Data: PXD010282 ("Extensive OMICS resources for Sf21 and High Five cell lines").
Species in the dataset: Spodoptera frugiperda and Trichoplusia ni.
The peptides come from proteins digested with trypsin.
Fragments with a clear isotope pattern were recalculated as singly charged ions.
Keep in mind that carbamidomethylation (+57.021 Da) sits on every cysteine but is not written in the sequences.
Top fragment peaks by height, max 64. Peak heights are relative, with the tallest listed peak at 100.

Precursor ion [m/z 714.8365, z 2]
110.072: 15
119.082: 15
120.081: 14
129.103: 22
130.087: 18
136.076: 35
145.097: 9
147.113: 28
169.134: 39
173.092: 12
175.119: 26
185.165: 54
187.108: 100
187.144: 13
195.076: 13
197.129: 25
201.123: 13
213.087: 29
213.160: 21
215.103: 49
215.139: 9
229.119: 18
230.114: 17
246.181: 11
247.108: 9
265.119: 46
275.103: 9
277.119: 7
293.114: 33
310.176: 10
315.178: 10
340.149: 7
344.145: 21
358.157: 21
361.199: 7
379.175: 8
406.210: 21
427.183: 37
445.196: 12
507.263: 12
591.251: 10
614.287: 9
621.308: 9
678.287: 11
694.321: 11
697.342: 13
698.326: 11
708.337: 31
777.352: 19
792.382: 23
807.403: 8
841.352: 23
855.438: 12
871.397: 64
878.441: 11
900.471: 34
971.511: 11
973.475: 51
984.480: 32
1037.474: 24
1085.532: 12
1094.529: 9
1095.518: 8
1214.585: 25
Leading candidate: DVETIYSNTCVK - secure
Modified residues: only the fixed ones | Formula: C60H97N15O23S | Calculated monoisotopic mass: 1427.6602 Da | Precursor error: -1.3 ppm | Cleavages seen: 10 of 11 | Order not shown by the fragments: D1-V2
Annotation:
110.072: 15 [?]
119.082: 15 [?]
120.081: 14 [?]
129.103: 22 [y1-H2O]
130.087: 18 [y1-NH3]
136.076: 35 [Imm-Y]
145.097: 9 [?]
147.113: 28 [y1]
169.134: 39 [?]
173.092: 12 [?]
175.119: 26 [?]
185.165: 54 [?]
187.108: 100 [a2]
187.144: 13 [?]
195.076: 13 [?]
197.129: 25 [?]
201.123: 13 [?]
213.087: 29 [?]
213.160: 21 [?]
215.103: 49 [b2]
215.139: 9 [?]
229.119: 18 [?]
230.114: 17 [?]
246.181: 11 [y2]
247.108: 9 [?]
265.119: 46 [?]
275.103: 9 [?]
277.119: 7 [?]
293.114: 33 [?]
310.176: 10 [?]
315.178: 10 [?]
340.149: 7 [?]
344.145: 21 [b3]
358.157: 21 [?]
361.199: 7 [?]
379.175: 8 [?]
406.210: 21 [y3]
427.183: 37 [b4-H2O]
445.196: 12 [b4]
507.263: 12 [y4]
591.251: 10 [?]
614.287: 9 [?]
621.308: 9 [y5]
678.287: 11 [?]
694.321: 11 [?]
697.342: 13 [?]
698.326: 11 [?]
708.337: 31 [y6]
777.352: 19 [?]
792.382: 23 [?]
807.403: 8 [?]
841.352: 23 [?]
855.438: 12 [?]
871.397: 64 [y7]
878.441: 11 [?]
900.471: 34 [?]
971.511: 11 [?]
973.475: 51 [?]
984.480: 32 [y8]
1037.474: 24 [?]
1085.532: 12 [y9]
1094.529: 9 [?]
1095.518: 8 [?]
1214.585: 25 [y10]